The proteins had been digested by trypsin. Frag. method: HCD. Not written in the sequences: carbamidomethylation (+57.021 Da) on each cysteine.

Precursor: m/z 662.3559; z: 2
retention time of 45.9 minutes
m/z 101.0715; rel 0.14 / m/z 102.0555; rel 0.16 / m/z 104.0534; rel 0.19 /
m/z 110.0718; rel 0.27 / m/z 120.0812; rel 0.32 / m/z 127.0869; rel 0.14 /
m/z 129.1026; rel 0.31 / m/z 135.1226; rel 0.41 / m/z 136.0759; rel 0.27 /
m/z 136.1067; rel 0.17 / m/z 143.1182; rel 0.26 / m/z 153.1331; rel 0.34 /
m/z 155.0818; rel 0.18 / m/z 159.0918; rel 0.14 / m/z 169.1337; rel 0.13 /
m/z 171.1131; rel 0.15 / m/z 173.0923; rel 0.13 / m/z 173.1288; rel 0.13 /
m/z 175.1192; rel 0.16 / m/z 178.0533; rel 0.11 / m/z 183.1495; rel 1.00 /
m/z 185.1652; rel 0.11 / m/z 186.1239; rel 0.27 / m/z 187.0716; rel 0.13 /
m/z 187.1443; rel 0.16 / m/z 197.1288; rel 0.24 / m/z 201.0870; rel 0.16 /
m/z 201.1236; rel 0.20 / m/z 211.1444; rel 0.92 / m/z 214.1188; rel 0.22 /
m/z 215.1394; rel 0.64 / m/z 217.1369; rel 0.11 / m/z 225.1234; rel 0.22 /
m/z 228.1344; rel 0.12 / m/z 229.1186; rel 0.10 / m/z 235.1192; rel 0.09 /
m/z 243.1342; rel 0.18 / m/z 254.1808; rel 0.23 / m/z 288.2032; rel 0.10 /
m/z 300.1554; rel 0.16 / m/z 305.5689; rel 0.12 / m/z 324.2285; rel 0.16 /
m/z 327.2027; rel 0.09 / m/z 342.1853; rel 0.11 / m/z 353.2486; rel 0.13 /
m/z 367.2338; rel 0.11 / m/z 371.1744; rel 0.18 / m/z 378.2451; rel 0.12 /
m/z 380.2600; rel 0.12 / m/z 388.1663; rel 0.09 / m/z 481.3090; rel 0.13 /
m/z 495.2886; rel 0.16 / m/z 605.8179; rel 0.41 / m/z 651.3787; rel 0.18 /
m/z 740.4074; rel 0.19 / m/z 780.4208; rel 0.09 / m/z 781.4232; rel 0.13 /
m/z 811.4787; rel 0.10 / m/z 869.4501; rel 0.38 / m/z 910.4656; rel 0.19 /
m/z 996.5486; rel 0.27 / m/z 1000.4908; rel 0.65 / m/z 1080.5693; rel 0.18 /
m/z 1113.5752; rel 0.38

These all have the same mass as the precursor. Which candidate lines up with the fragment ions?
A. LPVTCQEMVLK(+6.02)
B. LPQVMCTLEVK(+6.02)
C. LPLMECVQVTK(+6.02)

Answer: C (LPLMECVQVTK(+6.02)). The counts of b and y ions that match are 4 for A, 4 for B and 11 for C.

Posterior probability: 0.99
Peak annotations:
153.1331 y1
254.1808 y2
353.2486 y3
481.3090 y4
740.4074 y6
869.4501 y7
1000.4908 y8
1113.5752 y9
605.8179 y10(2+)
211.1444 b2
324.2285 b3
135.1226 y1-18
136.1067 y1-17
183.1495 a2
327.2027 internal-VQV
342.1853 internal-PLM
388.1663 internal-CVQ
101.0715 imm. Q
102.0555 imm. E
104.0534 imm. M